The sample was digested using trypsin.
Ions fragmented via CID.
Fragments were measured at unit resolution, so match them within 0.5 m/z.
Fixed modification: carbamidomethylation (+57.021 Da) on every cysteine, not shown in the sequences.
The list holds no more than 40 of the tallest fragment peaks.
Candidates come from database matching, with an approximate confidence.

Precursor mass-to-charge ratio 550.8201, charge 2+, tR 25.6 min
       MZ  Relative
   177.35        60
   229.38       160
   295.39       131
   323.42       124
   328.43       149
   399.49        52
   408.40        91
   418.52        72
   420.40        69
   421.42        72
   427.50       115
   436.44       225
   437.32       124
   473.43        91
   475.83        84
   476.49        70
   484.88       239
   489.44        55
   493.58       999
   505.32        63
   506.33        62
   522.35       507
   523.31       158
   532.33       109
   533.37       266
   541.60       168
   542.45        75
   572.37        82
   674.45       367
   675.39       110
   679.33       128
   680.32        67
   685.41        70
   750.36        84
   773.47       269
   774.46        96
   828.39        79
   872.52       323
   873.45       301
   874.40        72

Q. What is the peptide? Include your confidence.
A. VEVVGQASIAK - 0.99

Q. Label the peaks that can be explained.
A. {"418.52": "y4", "489.44": "y5", "674.45": "y7", "773.47": "y8", "872.52": "y9", "229.38": "b2", "328.43": "b3", "427.50": "b4", "399.49": "a4", "675.39": "y7 isotope", "774.46": "y8 isotope"}

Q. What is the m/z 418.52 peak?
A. For m/z 418.52, the assignment is y4: the last 4 residues (SIAK), charge 1+.

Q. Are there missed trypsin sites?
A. Zero.

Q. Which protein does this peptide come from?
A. threonine--tRNA ligase (CHLRE_10g421600v5, A0A2K3D985), residues 555 to 565.